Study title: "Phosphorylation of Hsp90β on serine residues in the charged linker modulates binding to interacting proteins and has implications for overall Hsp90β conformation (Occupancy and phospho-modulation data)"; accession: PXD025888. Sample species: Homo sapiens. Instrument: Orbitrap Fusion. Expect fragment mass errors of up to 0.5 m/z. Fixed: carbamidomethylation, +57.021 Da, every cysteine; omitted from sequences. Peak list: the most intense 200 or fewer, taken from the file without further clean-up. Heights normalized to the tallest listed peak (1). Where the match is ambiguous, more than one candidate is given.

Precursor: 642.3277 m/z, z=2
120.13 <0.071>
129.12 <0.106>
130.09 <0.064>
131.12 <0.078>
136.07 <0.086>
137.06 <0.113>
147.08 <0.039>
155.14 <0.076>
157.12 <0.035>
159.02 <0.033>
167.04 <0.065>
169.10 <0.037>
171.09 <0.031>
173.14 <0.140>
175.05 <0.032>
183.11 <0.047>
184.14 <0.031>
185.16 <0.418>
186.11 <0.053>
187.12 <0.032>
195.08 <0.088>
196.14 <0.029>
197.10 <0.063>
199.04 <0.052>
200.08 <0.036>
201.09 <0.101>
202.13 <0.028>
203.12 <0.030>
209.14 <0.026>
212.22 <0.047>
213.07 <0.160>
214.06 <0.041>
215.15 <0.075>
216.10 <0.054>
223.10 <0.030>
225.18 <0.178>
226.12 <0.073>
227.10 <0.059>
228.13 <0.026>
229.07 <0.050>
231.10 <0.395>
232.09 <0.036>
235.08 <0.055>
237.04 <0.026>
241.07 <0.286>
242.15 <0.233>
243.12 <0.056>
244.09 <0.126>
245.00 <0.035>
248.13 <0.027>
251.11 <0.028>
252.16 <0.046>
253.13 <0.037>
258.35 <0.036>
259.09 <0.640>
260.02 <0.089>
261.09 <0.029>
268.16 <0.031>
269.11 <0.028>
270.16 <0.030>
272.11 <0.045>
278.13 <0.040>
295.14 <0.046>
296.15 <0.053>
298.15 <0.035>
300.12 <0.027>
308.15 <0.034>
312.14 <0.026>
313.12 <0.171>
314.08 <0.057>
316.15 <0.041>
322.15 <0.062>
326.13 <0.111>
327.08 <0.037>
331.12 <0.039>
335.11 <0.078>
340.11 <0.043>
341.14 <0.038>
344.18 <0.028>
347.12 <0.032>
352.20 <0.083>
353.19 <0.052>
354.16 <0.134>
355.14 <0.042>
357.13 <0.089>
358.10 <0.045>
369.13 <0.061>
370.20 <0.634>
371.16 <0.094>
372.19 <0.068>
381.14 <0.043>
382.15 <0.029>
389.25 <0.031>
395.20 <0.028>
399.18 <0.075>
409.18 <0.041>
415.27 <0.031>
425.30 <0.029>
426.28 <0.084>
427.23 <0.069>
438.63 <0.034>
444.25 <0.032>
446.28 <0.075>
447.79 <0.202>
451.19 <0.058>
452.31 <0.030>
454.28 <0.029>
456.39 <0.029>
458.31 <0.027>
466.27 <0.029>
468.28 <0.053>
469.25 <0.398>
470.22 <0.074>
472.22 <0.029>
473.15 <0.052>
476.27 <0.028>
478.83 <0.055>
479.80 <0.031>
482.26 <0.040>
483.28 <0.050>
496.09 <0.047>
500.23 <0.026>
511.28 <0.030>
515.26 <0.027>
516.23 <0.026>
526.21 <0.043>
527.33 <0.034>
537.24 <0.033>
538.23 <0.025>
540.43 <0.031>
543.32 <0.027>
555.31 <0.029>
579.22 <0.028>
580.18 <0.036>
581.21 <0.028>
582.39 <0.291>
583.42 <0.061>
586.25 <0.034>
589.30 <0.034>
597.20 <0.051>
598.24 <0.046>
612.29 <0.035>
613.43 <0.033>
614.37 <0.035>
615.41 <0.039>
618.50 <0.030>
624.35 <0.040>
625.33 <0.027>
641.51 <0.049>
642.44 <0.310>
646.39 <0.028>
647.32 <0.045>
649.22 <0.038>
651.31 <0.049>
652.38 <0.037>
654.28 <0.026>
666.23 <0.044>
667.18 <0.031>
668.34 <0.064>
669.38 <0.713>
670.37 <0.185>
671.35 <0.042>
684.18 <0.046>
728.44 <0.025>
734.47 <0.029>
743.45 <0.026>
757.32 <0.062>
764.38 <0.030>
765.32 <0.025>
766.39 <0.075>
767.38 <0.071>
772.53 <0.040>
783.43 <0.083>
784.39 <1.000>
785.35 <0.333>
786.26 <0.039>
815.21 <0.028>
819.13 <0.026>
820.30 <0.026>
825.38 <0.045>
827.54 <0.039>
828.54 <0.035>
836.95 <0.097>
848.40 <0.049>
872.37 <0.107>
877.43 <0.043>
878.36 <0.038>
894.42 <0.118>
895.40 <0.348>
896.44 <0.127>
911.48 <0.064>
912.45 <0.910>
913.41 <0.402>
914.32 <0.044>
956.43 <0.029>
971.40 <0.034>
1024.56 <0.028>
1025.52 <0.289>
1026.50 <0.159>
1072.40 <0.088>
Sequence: EEIQDSLVGQR[+10.0083]
Estimated confidence: confident
Modified residues: a heavy SILAC label on R11; Formula: C46[13C]6H88N12[15N]4O21; Intensity explained: 51%; From protein: Serine/threonine-protein kinase MARK2 (MARK2, Q7KZI7); Taxon: Homo sapiens; Measured neutral mass: 1282.641 Da; Residues the ladder does not order: none
Peak labels:
185.16: y1
231.10: a2
241.07: b2-H2O
259.09: b2
313.12: y2
326.13: y6-H2O²⁺
344.18: a3
352.20: y3-H2O
354.16: b3-H2O
355.14: b3-H2O 13C
370.20: y3
371.16: y3 13C
447.79: y8-H2O²⁺
469.25: y4
470.22: y4 13C
472.22: a4
482.26: b4-H2O
500.23: b4
582.39: y5
583.42: y5 13C
597.20: b5-H2O
669.38: y6
670.37: y6 13C
766.39: y7-H2O
784.39: y7
785.35: y7 13C
894.42: y8-H2O
895.40: y8-NH3
912.45: y8
913.41: y8 13C
1025.52: y9
1026.50: y9 13C